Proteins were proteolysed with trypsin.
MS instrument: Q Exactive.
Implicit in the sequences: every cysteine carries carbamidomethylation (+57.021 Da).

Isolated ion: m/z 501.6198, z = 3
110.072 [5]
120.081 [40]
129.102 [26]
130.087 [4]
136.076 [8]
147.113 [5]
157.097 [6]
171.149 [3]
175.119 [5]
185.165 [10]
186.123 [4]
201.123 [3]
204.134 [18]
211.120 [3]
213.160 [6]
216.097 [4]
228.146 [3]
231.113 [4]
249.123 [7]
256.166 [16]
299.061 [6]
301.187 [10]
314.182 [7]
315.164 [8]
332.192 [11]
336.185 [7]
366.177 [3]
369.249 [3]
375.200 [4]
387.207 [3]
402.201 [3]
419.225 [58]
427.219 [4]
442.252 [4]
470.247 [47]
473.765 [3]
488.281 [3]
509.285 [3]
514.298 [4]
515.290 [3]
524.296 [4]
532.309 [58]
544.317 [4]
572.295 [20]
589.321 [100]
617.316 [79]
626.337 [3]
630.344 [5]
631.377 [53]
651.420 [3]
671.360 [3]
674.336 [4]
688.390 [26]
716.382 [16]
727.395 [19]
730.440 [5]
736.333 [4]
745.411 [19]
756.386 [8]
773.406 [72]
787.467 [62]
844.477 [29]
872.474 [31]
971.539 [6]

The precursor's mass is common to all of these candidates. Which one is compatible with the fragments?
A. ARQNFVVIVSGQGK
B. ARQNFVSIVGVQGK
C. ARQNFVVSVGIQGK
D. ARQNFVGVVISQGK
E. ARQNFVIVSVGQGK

Candidate D, ARQNFVGVVISQGK. b and y ions matched to peaks: 10 for A, 9 for B, 10 for C, 16 for D and 9 for E.

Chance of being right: 99%
Ion assignments: 589.321 a5, 617.316 b5, 773.406 b7, 787.467 y8, 419.225 y4, 532.309 y5, 631.377 y6, 470.247 b4, 120.081 F immonium, 872.474 b8, 844.477 a8, 688.390 a6, 129.102 y1-H2O, 745.411 a7, 204.134 y2, 716.382 b6, 256.166 int(VGV), 332.192 y3, 185.165 int(VI-CO), 756.386 b7-NH3, 315.164 y3-NH3, 314.182 y3-H2O, 157.097 int(VG), 213.160 int(VI), 971.539 b9, 147.113 y1, 730.440 y7, 216.097 int(SQ), 442.252 a4, 186.123 y2-H2O, 514.298 y5-H2O, 130.087 y1-NH3, 211.120 b2-NH3, 201.123 int(IS), 402.201 y4-NH3, 369.249 int(GVVI), 228.146 b2, 387.207 b7++